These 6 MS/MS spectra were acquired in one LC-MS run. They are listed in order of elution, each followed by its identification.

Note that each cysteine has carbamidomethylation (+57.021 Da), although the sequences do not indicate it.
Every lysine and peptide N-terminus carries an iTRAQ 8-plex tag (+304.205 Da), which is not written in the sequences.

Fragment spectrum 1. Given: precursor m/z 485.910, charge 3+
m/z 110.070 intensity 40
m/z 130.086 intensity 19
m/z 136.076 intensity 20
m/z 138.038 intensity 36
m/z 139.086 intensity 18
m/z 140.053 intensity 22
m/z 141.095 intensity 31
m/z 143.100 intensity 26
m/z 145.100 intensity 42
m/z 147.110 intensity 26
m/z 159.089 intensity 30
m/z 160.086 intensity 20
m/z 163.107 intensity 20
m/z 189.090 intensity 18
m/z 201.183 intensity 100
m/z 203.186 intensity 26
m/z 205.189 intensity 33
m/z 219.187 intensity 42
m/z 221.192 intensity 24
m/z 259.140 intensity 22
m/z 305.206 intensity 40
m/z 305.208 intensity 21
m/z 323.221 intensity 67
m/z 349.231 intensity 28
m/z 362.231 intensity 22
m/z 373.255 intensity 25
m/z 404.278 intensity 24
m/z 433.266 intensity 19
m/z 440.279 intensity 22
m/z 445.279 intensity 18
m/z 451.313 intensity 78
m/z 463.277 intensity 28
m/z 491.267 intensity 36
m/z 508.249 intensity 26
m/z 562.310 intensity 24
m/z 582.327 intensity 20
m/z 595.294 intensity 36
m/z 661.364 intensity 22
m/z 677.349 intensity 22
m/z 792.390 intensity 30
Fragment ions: 595.294 -> y5, 491.267 -> b2, 463.277 -> a2, 508.249 -> y4, 677.349 -> b4, 259.140 -> y2-NH3, 362.231 -> b1, 305.208 -> tag ion
Call: GEEGALSMTTR (99%)
Calculated monoisotopic mass: 1454.7342 Da; Bond coverage: 5 of 10

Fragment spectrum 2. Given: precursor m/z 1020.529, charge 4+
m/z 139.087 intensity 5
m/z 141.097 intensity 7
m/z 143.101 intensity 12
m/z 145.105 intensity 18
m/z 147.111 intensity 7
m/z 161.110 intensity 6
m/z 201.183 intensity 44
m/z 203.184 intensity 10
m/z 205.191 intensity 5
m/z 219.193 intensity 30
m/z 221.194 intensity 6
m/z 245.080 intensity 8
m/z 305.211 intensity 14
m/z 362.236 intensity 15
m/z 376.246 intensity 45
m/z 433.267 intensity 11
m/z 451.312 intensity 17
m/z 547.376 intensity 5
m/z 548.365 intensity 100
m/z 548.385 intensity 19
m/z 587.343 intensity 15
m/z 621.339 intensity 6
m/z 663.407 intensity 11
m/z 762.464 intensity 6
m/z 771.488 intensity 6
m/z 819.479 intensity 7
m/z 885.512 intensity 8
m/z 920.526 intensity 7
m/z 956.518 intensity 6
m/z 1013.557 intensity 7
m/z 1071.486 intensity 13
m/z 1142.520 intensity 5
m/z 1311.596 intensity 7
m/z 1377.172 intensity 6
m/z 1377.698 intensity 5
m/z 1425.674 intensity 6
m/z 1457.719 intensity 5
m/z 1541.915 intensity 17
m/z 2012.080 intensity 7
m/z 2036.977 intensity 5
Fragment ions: 548.365 -> y2, 376.246 -> b1, 451.312 -> y1, 587.343 -> b3, 305.211 -> tag ion, 885.512 -> b6, 920.526 -> y6, 819.479 -> y5, 2012.080 -> b15-H2O, 1013.557 -> b8, 762.464 -> y4
Call: APNLANAGPKPESSSIAQDDEDVDETGVDPK (90%)
Calculated monoisotopic mass: 4078.0747 Da; Bond coverage: 9 of 30; Organism: Arachis hypogaea

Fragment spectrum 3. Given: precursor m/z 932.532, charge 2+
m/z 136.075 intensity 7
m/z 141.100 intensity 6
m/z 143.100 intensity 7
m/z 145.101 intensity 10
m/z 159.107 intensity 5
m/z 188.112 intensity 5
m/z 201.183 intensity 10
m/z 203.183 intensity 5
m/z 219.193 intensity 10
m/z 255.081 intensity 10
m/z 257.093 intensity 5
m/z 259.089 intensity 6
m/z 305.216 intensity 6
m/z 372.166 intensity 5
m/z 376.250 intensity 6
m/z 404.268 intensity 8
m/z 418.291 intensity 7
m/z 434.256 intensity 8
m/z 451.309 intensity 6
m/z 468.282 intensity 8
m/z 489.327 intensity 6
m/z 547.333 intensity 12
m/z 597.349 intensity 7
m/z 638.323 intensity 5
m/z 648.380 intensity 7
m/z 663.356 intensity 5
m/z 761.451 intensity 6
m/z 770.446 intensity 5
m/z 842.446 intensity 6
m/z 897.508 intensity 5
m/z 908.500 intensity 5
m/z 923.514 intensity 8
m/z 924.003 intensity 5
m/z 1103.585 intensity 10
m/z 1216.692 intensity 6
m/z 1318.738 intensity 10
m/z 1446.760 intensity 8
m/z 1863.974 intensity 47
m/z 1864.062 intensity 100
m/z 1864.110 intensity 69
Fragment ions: 1103.585 -> y11, 1446.760 -> y14, 923.514 -> parent-H2O^2, 648.380 -> b3, 418.291 -> b1, 1216.692 -> y12, 770.446 -> y8, 924.003 -> parent-NH3^2
Call: LTEIGFEPSAAVVAR (85%)
Calculated monoisotopic mass: 1863.0409 Da; Bond coverage: 4 of 14

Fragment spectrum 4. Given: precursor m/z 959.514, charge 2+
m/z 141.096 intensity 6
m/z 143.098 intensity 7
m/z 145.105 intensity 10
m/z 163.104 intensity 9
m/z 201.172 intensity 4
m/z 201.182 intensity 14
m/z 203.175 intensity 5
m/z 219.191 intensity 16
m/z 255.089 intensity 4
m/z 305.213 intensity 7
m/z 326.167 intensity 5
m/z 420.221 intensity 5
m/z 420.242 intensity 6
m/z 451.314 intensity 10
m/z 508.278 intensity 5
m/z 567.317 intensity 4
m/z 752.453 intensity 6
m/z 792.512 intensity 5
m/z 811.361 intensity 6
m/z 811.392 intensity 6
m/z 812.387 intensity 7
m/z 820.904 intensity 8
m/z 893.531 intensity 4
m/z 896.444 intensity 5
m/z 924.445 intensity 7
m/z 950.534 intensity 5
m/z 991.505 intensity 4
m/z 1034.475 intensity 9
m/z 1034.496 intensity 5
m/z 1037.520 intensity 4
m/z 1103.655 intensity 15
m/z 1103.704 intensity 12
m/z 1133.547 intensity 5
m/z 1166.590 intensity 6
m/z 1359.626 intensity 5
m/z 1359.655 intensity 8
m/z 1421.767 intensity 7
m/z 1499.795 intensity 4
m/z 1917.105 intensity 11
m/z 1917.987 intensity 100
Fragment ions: 451.314 -> y1, 305.213 -> tag ion, 924.445 -> b5, 420.242 -> b1, 752.453 -> y4, 1166.590 -> b7, 811.392 -> b4, 950.534 -> parent-H2O^2, 567.317 -> b2
Call: DFEDILEAETK (90%)
Calculated monoisotopic mass: 1917.0192 Da; Bond coverage: 6 of 10; Organism: Arachis hypogaea

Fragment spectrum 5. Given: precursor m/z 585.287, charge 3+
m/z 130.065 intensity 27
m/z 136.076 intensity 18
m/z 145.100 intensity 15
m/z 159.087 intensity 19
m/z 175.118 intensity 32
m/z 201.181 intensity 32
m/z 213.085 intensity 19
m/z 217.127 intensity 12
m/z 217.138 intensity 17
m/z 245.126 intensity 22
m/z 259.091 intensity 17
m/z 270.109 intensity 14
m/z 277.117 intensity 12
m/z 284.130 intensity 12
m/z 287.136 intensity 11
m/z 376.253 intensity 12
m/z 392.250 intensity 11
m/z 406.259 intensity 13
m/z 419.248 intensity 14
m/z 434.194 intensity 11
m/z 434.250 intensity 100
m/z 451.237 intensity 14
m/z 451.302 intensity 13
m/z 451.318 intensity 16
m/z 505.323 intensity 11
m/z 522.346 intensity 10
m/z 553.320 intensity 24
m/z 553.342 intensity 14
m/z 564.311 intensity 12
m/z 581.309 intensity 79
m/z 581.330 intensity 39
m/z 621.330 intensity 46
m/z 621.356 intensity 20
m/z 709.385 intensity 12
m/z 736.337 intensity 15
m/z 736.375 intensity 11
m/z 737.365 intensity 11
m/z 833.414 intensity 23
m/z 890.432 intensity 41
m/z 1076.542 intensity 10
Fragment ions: 434.250 -> b1, 621.330 -> y5, 890.432 -> y8, 581.330 -> b2, 175.118 -> y1, 553.320 -> a2, 833.414 -> y7, 245.126 -> internal FP, 213.085 -> internal PD, 270.109 -> internal GPD, 451.237 -> y3, 406.259 -> a1, 277.117 -> internal FE, 564.311 -> y4, 287.136 -> y2-NH3, 736.375 -> y6
Call: EFPWGPDGLFER (99%)
Calculated monoisotopic mass: 1752.8778 Da; Bond coverage: 9 of 11; Organism: Arachis hypogaea

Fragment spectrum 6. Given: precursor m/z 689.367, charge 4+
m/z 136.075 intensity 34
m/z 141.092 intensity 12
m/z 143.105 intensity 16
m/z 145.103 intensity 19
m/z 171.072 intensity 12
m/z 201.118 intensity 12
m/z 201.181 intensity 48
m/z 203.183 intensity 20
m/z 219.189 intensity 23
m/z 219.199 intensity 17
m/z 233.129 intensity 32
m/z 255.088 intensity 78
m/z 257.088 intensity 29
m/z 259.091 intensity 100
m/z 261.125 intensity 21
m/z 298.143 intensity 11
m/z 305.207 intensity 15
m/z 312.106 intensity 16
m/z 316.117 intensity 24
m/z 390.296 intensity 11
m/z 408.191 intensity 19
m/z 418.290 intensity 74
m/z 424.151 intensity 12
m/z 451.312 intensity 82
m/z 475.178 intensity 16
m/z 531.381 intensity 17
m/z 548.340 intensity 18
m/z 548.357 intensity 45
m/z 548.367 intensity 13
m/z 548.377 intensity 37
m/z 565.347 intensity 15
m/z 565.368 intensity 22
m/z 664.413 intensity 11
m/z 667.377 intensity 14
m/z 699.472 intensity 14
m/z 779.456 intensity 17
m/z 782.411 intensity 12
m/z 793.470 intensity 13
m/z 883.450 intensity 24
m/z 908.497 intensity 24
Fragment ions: 451.312 -> y1, 418.290 -> b1, 908.497 -> b5, 565.368 -> b2, 779.456 -> b4, 548.367 -> y2, 390.296 -> a1
Call: IFVDELGAQENSLLNCVPK (90%)
Calculated monoisotopic mass: 2753.4883 Da; Bond coverage: 6 of 18; Organism: Arachis hypogaea

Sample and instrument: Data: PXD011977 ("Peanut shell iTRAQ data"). Derived from Arachis hypogaea. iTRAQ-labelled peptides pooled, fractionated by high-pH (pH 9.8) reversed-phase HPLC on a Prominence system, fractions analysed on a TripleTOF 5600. Experimental condition: run type: fraction series; material: shell; extract: high-pH reversed-phase peptide fraction; itraq channels: mixed treatment conditions. The proteins were cleaved with trypsin. Instrument | TripleTOF 5600.